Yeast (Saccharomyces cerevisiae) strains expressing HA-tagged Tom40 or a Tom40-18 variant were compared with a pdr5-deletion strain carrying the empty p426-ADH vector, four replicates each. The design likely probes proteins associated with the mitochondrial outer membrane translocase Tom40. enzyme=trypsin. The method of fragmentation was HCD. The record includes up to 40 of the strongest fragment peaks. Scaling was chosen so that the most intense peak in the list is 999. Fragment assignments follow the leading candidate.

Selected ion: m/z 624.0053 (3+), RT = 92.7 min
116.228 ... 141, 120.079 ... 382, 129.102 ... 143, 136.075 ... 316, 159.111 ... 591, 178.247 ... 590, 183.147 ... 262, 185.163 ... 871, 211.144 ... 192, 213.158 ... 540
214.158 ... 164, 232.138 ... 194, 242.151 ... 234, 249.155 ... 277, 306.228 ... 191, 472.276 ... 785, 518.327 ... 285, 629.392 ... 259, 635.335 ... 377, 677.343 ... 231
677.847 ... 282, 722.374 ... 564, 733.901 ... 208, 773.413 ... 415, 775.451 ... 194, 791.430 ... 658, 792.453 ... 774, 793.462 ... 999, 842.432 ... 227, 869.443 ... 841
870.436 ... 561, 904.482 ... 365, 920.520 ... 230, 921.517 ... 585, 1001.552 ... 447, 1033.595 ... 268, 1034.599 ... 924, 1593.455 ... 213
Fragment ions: 120.08 [imm(F)], 129.10 [y1-H2O], 136.08 [imm(Y)], 472.28 [y4], 518.33 [b4], 635.34 [y5], 722.37 [y6], 773.41 [b7-H2O], 791.43 [b7], 869.44 [y7], 1001.55 [b9]
Top candidate: KLYLEGSPIFSYPVEK (90%)
Mods: none
Monoisotopic mass: 1868.9924 Da
Bonds covered: 6 of 15
Residues the ladder does not order: K1-L4, E5-S7, P8-I9, P13-K16